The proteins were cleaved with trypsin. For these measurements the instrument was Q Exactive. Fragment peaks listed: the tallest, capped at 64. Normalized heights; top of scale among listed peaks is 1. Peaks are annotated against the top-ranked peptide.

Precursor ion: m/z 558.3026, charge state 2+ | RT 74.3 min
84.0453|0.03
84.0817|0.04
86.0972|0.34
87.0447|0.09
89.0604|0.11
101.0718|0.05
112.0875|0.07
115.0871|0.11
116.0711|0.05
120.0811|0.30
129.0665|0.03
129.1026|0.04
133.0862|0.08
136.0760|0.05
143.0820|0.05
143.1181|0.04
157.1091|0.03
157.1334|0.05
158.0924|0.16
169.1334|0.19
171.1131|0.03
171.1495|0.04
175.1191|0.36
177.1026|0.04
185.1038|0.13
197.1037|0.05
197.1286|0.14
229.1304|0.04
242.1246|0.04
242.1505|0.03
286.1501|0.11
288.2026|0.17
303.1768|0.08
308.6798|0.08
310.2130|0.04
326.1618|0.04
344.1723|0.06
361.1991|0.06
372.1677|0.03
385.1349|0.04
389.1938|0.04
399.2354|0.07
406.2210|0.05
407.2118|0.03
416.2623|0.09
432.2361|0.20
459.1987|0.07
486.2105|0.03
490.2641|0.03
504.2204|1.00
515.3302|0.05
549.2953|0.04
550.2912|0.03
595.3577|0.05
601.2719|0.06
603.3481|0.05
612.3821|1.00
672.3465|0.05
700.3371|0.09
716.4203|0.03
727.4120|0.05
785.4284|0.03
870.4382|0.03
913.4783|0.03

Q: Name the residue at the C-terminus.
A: Arginine (R)

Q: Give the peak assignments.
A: [(175.1191, "y1"), (303.1768, "y3"), (416.2623, "y4"), (399.2354, "b3"), (700.3371, "b6"), (407.2118, "b7^2+"), (870.4382, "b8"), (157.1091, "y1-18"), (158.0924, "y1-17"), (229.1304, "y2-17"), (286.1501, "y3-17"), (672.3465, "a6"), (549.2953, "precursor-18^2+"), (242.1505, "int IGA"), (84.0453, "imm(E-18)"), (86.0972, "imm(L/I)"), (112.0875, "imm(R-17)")]

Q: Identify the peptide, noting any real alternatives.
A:
1. LREGM[Oxidation]PIGAR (95%)